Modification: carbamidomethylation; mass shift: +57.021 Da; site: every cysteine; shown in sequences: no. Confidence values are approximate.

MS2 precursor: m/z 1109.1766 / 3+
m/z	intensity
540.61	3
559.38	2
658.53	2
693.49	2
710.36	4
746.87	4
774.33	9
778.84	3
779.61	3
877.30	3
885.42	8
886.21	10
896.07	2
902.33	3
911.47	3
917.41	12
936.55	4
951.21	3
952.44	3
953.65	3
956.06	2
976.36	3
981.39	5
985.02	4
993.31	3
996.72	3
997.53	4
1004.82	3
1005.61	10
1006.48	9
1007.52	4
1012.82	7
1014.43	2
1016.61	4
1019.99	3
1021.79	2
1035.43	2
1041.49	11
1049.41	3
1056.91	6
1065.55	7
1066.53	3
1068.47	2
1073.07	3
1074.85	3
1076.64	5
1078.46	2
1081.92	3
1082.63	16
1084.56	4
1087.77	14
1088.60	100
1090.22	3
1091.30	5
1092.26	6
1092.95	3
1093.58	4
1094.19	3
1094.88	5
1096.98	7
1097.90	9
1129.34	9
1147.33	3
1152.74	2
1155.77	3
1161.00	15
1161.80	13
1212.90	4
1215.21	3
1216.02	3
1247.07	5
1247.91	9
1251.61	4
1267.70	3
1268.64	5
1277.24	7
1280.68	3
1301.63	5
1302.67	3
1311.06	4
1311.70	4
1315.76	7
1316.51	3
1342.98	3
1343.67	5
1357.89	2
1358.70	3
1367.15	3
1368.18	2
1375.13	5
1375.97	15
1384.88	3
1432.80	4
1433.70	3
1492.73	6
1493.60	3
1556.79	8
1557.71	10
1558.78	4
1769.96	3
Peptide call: GFSGLDGAKGDAGPAGPKGEPGSP(ox)GENGAP(ox)GQM(ox)GPR [very low]; else GFSGLDGAKGDAGPAGPKGEPGSP(ox)GENGAP(ox)GQMGP(ox)R [very low]
The site of the modification is ambiguous.
Neutral mass: 3324.508 Da
Assignments, assuming the first:
559.38,b6-H2O+
774.33,y7+
885.42,b20++ or y9-NH3+
917.41,y30+++
1005.61,b11+
1016.61,y10+
1041.49,y34+++
1076.64,b12+
1161.00,y25++
1301.63,b15+
1302.67,b15+ isotope
1315.76,y13+
1358.70,b16+
1432.80,y31++
1556.79,y16+
1769.96,b20+

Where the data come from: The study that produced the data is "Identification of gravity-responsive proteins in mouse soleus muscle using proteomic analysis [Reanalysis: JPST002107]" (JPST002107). Sampled organism(s): Mus musculus. Sample details: strain: C57BL/6J; material: soleus muscle; treatment: hypergravity. The digesting enzyme was trypsin. The data come from LTQ Orbitrap Elite. The fragment scans are low resolution (about ±0.5 m/z).